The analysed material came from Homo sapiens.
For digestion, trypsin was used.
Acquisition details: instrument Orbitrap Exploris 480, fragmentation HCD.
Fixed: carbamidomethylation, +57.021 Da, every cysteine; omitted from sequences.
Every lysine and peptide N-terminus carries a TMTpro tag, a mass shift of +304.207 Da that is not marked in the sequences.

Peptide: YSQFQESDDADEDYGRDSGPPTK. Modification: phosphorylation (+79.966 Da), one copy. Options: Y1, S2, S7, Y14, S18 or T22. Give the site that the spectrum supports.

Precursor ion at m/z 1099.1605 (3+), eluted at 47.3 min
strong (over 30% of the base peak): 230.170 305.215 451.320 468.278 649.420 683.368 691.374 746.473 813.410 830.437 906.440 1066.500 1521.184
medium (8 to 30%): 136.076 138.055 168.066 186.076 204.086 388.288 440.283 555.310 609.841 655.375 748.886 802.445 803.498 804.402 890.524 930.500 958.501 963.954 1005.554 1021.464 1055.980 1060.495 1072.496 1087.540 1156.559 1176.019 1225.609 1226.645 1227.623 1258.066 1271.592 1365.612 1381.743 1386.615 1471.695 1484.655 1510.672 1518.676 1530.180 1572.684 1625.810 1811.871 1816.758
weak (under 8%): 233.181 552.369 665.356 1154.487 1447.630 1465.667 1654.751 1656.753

The modification sits at S7, so the peptide is YSQFQES(ph)DDADEDYGRDSGPPTK. When tested against b2 at 555.310, b3 at 683.368 and b4 at 830.437, the placement at S7 holds and the placement at S2 does not. The evidence from b1 at 468.278, b3 at 683.368 and b4 at 830.437 fits S7 and not Y1. Placement on S7 fits y10(2+) at 691.374, y14(2+) at 906.440 and y15(2+) at 963.954; placement on Y14 does not.

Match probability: 99%
Ion assignments: 136.08 = Y immonium, 305.22 = tag ion, 440.28 = a1, 451.32 = y1, 468.28 = b1, 552.37 = y2, 555.31 = b2, 609.84 = y9(2+), 649.42 = y3, 655.38 = a3, 665.36 = b3-H2O, 683.37 = b3, 691.37 = y10(2+), 746.47 = y4, 748.89 = y11(2+), 802.45 = a4, 803.50 = y5, 804.40 = y12-H2O(2+), 813.41 = y12(2+), 830.44 = b4, 890.52 = y6, 906.44 = y14(2+), 930.50 = a5, 958.50 = b5, 963.95 = y15(2+), 1005.55 = y7, 1021.46 = y16(2+), 1055.98 = y17-H3PO4(2+), 1066.50 = parent-H3PO4(3+), 1087.54 = b6, 1154.49 = b17-H3PO4(2+), 1156.56 = b7-H3PO4, 1258.07 = y20-H3PO4(2+), 1271.59 = b8-H3PO4, 1365.61 = y22-H3PO4(2+), 1381.74 = y10, 1386.62 = b9-H3PO4, 1572.68 = b11-H3PO4, 1625.81 = y12, 1811.87 = y14, 1816.76 = b13-H3PO4